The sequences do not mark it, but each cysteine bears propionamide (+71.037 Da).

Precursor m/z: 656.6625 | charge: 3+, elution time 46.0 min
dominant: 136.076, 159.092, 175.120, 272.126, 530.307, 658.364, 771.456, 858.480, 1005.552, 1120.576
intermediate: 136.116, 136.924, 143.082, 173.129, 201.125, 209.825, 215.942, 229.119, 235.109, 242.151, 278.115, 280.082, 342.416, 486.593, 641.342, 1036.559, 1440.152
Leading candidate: AAEWYNIDFSLQNQLR
Posterior probability: 99%
Modified residues: none
Molecular formula: C89H130N24O27
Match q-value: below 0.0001
Source protein: Protein flightless-1 homolog (FLII, Q13045)
Protein positions: 386-401
Assigned peaks: 136.08 -> immonium Y | 143.08 -> b2 | 159.09 -> immonium W | 173.13 -> internal-SL-28 | 175.12 -> y1 | 201.13 -> internal-SL | 229.12 -> internal-ID | 235.11 -> internal-FS | 242.15 -> internal-LQ | 272.13 -> b3 | 278.12 -> internal-YN | 530.31 -> y4 | 641.34 -> y5-17 | 658.36 -> y5 | 771.46 -> y6 | 858.48 -> y7 | 1005.55 -> y8 | 1120.58 -> y9

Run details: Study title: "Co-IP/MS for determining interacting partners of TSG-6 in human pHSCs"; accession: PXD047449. The sample was sourced from Homo sapiens. Peptides were produced with trypsin as the protease. Instrument used: Orbitrap Fusion. Fragmentation used: HCD.